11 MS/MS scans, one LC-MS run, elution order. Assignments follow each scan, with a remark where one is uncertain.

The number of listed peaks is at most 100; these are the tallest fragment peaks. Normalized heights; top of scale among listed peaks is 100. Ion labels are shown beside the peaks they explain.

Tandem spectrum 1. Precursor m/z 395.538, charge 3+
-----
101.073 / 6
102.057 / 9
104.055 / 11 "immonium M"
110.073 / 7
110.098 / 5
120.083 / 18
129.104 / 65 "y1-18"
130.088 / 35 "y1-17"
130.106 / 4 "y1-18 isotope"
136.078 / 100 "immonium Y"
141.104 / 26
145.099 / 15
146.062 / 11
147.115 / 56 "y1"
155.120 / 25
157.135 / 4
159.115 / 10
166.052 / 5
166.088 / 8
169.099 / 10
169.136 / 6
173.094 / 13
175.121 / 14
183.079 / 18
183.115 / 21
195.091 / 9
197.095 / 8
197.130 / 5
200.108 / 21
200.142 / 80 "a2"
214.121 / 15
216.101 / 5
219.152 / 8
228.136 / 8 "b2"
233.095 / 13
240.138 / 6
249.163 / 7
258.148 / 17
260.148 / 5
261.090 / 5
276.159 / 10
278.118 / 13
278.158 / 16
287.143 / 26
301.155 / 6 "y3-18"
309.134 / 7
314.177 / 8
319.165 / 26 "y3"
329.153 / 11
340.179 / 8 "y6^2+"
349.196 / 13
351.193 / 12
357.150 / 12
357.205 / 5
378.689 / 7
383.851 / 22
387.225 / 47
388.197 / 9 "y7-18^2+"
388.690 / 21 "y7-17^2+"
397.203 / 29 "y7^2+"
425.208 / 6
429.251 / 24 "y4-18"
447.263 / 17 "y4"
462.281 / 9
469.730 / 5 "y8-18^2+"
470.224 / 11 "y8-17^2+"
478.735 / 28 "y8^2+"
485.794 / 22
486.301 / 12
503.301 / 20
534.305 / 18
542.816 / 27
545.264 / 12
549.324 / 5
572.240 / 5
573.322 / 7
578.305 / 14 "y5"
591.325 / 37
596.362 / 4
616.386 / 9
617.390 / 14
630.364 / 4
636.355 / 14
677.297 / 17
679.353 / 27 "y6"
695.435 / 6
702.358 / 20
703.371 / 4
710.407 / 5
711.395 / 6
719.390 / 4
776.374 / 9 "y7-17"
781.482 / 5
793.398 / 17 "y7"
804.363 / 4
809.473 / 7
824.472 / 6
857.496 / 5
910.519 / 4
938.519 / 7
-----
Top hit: NIYNTMKGDK with an M+1 precursor
Estimated probability: 99%
Alternative assignments: none in contention
Calculated monoisotopic mass: 1182.5703 Da
Matched intensity: 41%
Neutral mass: 1183.592 Da (M+1 peak)

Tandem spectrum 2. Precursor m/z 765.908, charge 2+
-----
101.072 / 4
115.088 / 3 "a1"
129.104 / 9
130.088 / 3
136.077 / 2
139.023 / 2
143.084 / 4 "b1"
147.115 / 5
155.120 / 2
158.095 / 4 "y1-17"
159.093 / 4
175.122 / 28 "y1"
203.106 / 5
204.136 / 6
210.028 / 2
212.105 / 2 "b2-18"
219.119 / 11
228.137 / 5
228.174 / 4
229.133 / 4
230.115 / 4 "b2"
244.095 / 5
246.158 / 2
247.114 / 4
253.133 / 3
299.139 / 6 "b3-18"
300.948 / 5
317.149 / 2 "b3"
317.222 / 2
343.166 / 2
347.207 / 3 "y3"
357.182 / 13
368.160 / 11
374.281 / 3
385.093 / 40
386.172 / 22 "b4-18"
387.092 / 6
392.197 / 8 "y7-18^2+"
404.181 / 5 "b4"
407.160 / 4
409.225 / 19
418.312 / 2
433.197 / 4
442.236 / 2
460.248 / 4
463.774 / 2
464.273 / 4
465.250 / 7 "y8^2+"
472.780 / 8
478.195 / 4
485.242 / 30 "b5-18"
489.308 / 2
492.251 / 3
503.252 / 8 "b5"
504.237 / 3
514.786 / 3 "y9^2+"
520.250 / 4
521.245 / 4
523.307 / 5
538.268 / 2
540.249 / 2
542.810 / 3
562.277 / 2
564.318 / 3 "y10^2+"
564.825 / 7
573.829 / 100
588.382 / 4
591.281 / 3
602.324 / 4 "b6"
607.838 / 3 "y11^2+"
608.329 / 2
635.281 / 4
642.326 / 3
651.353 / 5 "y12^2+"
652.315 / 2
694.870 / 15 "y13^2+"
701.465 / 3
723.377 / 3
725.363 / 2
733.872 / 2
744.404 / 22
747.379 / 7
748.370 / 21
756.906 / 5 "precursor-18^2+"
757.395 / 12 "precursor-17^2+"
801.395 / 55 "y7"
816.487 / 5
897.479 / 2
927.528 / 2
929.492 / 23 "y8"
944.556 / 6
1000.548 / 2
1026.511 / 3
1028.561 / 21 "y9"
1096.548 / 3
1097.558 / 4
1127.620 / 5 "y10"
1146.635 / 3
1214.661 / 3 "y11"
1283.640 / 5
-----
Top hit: [Carbamyl]-VSSSVVKPNNEATR
Estimated probability: 85%
Alternative assignments: none in contention
Calculated monoisotopic mass: 1529.7798 Da
Matched intensity: 38%
Neutral mass: 1529.801 Da

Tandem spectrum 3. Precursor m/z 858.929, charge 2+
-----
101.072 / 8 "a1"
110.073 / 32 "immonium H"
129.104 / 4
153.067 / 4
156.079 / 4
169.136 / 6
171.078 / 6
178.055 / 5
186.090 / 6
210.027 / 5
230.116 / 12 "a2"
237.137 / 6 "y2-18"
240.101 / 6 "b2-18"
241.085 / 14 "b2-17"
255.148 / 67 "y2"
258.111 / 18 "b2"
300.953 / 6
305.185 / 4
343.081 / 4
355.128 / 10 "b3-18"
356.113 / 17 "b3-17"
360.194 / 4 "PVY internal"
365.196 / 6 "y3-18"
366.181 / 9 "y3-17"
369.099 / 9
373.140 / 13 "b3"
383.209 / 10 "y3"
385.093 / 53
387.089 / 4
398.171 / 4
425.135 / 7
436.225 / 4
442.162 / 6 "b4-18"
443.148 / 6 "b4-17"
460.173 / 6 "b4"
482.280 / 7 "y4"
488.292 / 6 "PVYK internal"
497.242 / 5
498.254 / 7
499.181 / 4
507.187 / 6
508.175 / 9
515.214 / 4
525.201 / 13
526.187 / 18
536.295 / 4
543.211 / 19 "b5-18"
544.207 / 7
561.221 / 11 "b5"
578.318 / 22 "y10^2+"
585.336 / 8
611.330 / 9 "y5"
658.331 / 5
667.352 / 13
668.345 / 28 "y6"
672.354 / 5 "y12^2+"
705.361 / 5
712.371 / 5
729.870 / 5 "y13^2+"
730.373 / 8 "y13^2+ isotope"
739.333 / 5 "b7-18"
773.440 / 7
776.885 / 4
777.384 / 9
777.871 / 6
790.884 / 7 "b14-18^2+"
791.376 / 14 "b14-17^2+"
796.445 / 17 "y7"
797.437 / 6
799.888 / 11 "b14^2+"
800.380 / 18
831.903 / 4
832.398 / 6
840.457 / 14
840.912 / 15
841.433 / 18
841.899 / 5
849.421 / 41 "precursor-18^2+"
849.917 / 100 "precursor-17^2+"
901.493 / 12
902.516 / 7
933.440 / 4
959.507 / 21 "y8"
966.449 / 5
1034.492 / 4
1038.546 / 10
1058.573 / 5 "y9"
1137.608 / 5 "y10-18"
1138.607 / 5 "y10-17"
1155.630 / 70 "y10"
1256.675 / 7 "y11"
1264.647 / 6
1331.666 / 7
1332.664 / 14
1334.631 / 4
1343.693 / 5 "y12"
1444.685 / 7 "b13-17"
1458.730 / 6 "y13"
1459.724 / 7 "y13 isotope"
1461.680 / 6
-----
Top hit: QEDSTPVYKGEVQHV with an M+1 precursor
Estimated probability: 99%
Alternative assignments: none in contention
Calculated monoisotopic mass: 1714.8162 Da
Matched intensity: 62%
Neutral mass: 1715.843 Da (M+1 peak)

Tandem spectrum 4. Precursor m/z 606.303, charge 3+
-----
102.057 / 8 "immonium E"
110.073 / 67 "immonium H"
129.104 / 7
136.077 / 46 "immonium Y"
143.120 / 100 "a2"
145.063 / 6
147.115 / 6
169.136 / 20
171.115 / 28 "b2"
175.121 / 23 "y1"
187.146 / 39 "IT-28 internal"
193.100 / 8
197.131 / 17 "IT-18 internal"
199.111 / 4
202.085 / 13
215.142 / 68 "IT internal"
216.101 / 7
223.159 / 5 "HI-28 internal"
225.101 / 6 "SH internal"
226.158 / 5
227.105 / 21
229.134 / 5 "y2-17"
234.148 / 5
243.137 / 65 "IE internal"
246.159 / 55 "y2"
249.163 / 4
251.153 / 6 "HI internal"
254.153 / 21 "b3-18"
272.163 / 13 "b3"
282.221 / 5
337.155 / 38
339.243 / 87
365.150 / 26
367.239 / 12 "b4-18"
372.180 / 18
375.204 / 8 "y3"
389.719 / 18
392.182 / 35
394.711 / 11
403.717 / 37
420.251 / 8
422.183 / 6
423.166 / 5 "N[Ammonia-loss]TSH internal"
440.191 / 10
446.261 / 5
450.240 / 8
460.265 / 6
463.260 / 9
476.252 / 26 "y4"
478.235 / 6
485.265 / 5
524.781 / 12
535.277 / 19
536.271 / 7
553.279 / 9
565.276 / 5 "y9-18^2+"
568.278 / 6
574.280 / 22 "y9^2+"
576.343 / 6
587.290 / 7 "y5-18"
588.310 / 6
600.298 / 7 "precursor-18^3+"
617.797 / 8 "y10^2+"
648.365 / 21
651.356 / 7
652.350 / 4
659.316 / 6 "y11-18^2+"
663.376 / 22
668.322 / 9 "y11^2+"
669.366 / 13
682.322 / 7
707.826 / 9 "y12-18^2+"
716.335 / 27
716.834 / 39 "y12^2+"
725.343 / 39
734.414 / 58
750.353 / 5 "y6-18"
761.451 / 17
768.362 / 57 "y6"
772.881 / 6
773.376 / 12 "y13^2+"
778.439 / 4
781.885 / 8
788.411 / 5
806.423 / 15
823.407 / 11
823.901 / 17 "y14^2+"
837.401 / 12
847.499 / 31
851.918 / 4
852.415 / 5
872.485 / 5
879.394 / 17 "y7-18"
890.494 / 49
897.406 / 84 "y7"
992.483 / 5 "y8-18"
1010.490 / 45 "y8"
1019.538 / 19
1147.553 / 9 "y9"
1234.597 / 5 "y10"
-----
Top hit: GITIN[Ammonia-loss]TSHIEYETEAR
Estimated probability: 75%
Alternative assignments: none in contention
Neutral mass: 1815.887 Da

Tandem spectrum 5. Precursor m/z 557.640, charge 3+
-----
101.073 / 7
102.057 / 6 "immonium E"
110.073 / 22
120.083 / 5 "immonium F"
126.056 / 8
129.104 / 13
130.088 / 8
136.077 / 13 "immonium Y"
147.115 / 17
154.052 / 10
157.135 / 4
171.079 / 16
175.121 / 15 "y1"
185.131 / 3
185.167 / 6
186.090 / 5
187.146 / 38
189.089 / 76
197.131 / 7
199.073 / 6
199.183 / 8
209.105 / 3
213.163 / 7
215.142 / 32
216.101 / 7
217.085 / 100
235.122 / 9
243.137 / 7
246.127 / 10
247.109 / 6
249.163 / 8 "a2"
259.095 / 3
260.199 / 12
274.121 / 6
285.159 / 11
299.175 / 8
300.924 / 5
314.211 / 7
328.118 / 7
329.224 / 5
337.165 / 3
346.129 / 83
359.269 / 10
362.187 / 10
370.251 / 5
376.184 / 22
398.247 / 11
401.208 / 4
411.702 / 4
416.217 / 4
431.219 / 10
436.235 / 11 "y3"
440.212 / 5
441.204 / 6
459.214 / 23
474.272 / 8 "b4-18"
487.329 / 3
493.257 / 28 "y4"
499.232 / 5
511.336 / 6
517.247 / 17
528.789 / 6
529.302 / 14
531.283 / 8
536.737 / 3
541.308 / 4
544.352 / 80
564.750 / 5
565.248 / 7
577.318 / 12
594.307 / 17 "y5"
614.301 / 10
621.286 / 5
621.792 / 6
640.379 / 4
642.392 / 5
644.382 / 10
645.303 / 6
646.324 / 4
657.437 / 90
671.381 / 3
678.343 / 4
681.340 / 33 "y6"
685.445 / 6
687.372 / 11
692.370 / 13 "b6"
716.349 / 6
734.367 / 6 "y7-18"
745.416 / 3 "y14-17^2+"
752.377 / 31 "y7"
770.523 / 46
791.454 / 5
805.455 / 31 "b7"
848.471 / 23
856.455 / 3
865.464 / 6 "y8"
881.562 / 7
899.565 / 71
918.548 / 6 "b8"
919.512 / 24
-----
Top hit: YLKSEALLASTGFNR with an M+1 precursor
Estimated probability: 99%
Alternative assignments: none in contention
Calculated monoisotopic mass: 1668.8835 Da
Matched intensity: 17%
Neutral mass: 1669.898 Da (M+1 peak)

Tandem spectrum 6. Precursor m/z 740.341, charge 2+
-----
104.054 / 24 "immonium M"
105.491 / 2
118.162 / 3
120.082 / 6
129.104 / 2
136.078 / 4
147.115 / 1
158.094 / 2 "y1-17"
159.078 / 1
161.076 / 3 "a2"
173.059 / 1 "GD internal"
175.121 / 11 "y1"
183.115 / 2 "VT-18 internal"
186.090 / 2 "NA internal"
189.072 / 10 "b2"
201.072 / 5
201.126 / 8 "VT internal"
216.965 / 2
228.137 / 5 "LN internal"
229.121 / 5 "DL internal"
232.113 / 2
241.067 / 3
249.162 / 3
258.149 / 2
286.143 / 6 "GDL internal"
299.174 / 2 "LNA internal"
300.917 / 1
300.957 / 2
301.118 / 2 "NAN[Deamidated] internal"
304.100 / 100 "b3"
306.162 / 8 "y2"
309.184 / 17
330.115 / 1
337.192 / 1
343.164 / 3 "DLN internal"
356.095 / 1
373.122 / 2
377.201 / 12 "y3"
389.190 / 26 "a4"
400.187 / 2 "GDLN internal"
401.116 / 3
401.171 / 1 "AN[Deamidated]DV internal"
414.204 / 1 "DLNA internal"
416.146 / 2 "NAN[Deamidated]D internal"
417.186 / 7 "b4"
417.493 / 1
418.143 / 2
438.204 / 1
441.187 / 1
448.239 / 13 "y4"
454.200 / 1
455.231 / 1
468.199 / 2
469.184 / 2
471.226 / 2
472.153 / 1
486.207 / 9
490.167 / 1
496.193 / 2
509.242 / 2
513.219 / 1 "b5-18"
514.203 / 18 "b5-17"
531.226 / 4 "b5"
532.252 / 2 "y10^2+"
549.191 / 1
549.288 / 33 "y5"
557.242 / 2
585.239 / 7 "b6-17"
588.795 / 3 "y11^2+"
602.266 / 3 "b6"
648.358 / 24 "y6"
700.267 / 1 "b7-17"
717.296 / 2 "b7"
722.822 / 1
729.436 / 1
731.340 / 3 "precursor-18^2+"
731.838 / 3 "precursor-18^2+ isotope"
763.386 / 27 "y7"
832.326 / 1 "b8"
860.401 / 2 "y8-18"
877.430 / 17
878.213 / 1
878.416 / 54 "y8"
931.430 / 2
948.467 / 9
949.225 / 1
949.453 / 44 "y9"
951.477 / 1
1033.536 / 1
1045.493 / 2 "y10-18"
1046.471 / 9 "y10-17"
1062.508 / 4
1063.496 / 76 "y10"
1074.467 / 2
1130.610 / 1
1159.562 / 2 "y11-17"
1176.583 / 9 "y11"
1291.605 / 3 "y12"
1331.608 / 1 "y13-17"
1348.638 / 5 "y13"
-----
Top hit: MGDLNAN[Deamidated]DVTAAMR
Estimated probability: 99%
Alternative assignments: none in contention
Calculated monoisotopic mass: 1478.6494 Da
Matched intensity: 81%
Neutral mass: 1478.667 Da

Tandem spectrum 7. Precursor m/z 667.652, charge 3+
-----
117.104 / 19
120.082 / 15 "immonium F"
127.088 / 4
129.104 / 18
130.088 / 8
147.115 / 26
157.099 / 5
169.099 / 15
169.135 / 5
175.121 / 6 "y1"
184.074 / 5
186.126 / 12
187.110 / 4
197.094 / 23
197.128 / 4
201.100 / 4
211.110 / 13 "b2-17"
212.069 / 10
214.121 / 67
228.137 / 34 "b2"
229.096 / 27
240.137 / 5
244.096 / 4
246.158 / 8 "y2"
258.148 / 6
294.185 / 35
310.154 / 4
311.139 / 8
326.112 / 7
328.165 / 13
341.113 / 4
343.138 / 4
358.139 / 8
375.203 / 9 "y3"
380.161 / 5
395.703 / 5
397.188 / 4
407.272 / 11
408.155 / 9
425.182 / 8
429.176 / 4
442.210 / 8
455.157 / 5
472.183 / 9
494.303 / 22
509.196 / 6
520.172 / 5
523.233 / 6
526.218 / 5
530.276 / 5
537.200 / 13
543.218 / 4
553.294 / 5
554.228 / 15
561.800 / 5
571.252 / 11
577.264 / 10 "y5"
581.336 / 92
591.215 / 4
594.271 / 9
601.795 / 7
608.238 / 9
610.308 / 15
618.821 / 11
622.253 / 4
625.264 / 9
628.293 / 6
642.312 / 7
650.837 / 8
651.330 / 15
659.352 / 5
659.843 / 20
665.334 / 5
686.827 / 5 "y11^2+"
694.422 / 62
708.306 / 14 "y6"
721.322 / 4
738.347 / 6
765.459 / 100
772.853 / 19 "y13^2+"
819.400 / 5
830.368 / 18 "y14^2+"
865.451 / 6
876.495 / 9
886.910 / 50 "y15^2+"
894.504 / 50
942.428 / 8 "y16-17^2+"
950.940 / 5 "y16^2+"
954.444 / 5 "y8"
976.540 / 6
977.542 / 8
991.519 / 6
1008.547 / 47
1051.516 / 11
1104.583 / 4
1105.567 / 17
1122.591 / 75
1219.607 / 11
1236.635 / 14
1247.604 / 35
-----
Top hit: VQIDGDRFDFVMSDEAR with an M+1 precursor
Estimated probability: 99%
Alternative assignments: none in contention
Calculated monoisotopic mass: 1998.9105 Da
Matched intensity: 15%
Neutral mass: 1999.934 Da (M+1 peak)

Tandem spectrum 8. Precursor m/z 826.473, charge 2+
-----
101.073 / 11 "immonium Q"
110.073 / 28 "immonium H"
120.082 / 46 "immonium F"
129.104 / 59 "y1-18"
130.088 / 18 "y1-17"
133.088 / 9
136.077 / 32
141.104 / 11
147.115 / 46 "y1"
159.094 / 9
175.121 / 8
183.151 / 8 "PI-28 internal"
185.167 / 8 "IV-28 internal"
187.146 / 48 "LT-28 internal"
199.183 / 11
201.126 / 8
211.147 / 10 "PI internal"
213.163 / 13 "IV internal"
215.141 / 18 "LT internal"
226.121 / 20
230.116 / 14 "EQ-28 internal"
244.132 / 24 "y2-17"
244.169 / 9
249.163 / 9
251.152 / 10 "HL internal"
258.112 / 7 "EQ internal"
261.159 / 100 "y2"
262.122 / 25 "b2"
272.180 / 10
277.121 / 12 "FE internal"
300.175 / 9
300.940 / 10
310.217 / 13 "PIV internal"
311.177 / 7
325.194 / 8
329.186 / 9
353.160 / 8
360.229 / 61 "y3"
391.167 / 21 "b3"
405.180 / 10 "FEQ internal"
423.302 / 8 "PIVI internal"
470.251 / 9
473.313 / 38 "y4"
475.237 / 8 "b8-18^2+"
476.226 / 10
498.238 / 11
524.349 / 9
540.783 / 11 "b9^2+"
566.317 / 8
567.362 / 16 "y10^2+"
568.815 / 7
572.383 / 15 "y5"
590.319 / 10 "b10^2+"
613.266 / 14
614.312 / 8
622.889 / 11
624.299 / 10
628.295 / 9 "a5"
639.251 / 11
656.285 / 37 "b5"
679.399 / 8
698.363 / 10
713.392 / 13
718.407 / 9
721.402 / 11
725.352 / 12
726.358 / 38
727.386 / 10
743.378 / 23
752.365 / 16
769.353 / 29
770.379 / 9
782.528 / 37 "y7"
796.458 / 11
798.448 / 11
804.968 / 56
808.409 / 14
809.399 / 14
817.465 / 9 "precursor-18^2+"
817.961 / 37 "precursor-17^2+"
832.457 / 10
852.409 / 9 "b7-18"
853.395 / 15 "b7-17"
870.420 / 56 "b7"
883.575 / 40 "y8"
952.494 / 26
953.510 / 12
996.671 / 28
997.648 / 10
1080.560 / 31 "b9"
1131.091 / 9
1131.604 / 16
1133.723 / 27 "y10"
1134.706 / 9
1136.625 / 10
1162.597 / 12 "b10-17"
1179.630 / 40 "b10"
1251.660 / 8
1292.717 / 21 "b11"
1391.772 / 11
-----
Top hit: [Carbamyl]-AFEQHLTPIVIVNK
Estimated probability: 75%
Alternative assignments: none in contention
Neutral mass: 1650.931 Da

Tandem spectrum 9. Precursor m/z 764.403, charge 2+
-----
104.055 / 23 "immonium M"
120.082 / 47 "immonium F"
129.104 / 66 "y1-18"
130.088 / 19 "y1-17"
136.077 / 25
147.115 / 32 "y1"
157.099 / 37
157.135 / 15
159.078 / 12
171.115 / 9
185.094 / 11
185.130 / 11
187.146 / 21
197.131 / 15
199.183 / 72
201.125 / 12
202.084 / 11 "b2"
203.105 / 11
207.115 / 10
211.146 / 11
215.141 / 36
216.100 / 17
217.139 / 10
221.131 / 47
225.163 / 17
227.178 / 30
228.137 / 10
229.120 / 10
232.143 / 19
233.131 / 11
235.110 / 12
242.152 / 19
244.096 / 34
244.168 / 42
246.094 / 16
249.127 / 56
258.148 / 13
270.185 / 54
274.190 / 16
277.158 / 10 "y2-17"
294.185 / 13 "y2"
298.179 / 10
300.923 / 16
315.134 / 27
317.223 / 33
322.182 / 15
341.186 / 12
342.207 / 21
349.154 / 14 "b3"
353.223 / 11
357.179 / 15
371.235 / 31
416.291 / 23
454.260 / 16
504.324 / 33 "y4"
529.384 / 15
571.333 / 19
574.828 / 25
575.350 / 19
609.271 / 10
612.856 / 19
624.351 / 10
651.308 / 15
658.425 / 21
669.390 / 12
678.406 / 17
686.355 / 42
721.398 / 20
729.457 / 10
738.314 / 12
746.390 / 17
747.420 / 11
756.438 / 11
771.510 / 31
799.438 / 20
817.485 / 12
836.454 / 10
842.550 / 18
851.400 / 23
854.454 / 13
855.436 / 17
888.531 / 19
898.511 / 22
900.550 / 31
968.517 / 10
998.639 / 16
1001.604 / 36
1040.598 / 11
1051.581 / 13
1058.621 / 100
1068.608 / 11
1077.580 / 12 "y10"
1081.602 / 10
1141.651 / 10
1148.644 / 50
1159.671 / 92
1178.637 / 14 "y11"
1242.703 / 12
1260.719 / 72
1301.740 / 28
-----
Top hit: NSFTGSNMIAPLFK with an M+1 precursor
Estimated probability: 80%
Alternative assignments: none in contention
Neutral mass: 1526.791 Da (M+1 peak)

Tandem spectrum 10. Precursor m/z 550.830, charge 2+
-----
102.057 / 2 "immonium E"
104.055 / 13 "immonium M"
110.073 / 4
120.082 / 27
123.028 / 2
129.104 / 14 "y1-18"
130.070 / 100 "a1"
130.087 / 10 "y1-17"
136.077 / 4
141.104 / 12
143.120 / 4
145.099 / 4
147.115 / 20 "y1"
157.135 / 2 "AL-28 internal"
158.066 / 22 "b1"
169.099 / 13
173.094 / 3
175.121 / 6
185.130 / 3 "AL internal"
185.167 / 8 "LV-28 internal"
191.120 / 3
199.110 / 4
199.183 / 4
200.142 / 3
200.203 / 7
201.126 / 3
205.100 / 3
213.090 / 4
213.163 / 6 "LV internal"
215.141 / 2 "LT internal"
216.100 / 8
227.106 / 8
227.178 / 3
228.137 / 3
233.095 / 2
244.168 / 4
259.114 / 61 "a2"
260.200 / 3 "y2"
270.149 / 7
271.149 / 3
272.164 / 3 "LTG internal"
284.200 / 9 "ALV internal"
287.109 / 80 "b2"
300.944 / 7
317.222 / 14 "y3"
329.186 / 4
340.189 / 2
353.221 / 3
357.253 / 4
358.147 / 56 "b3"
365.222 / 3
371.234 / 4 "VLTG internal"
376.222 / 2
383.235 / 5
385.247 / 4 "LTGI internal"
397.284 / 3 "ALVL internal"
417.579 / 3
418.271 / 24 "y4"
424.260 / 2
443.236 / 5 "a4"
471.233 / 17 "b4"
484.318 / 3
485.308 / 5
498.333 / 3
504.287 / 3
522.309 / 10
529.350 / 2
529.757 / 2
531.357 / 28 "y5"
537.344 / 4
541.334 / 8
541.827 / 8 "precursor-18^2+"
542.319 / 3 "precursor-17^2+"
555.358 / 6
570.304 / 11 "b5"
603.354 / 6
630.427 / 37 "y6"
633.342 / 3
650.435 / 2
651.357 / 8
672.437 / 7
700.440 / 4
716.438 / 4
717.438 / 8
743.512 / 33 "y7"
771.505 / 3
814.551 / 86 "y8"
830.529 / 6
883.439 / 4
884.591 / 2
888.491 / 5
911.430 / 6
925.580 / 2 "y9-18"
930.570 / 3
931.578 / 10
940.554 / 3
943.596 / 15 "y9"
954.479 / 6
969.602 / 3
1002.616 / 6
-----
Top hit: [Delta:H(2)C(2)]-MEALVLTGIK
Estimated probability: 90%
Alternative assignments: none in contention
Calculated monoisotopic mass: 1099.6311 Da
Matched intensity: 68%
Neutral mass: 1099.645 Da

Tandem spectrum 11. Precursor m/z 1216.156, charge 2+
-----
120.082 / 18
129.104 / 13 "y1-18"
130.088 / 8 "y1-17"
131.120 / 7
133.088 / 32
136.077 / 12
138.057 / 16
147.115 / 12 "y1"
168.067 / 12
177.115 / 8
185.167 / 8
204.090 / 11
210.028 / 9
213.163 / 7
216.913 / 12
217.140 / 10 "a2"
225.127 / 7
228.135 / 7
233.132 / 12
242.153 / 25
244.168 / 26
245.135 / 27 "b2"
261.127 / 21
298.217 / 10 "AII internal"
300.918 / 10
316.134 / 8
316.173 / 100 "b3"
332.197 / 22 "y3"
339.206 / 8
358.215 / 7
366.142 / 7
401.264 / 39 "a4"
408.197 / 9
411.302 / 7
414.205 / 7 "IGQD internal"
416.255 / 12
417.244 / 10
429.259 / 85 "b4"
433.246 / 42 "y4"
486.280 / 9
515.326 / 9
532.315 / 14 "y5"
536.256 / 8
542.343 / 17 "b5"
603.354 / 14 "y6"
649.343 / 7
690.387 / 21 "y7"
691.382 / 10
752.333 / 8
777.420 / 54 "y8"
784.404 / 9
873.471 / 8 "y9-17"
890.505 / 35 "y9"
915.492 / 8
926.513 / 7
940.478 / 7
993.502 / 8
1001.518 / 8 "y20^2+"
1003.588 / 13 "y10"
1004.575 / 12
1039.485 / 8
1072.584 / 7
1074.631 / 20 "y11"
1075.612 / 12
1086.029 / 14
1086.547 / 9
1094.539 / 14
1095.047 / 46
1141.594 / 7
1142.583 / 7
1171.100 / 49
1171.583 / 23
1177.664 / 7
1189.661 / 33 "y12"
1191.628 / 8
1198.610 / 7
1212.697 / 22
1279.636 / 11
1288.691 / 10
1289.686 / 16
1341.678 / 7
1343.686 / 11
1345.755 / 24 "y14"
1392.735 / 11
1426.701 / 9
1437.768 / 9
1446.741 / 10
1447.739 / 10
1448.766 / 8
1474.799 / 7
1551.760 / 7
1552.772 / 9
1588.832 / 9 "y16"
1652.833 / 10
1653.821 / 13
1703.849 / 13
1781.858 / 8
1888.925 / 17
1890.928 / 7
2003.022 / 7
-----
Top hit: IMAIIGQDDQGVDALLSSAVTGQK with an M+1 precursor
Estimated probability: 99%
Alternative assignments: none in contention
Calculated monoisotopic mass: 2429.2472 Da
Matched intensity: 42%
Neutral mass: 2430.297 Da (M+1 peak)

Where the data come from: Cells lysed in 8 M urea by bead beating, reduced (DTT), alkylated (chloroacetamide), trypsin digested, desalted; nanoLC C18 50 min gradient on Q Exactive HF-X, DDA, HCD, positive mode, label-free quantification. Conditions of this sample: material: bacterial cells; medium: meat simulation medium; time: exponential growth phase. The peptides result from digestion with trypsin. Instrument = Q Exactive HF-X; fragmentation = HCD.